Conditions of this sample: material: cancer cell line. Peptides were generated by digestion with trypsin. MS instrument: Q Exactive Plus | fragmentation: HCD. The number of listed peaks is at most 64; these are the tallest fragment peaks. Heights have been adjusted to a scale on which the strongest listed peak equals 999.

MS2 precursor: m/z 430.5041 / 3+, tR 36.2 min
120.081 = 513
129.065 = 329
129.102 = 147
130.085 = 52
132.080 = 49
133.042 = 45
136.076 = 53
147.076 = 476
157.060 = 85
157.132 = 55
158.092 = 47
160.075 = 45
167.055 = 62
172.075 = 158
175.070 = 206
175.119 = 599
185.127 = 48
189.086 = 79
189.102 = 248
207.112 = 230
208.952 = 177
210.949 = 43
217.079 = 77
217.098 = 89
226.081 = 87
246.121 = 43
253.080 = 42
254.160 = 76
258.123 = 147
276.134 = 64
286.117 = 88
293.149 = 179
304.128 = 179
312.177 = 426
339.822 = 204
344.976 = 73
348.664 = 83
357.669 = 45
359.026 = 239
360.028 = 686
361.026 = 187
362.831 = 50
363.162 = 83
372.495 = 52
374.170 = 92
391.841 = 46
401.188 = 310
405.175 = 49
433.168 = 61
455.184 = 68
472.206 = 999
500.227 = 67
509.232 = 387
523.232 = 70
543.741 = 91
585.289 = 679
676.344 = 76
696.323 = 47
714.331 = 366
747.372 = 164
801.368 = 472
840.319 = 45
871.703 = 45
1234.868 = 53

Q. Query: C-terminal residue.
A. Arginine, R.

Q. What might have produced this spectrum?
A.
#1 SSS[+79.9663]FSELC[+57.0215]HR (95%)

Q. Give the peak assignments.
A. 120.081 (immonium F); 133.042 (immonium C(cam)); 147.076 (a2); 157.060 (b2-H2O); 158.092 (y1-NH3); 175.070 (b2); 175.119 (y1); 189.086 (internal SE-CO); 217.079 (internal SE); 293.149 (y4++); 312.177 (y2); 348.664 (y5-H2O++); 357.669 (y5++); 401.188 (y6++); 455.184 (y3-NH3); 472.206 (y3); 509.232 (y8-H3PO4++); 585.289 (y4); 696.323 (y5-H2O); 714.331 (y5); 801.368 (y6)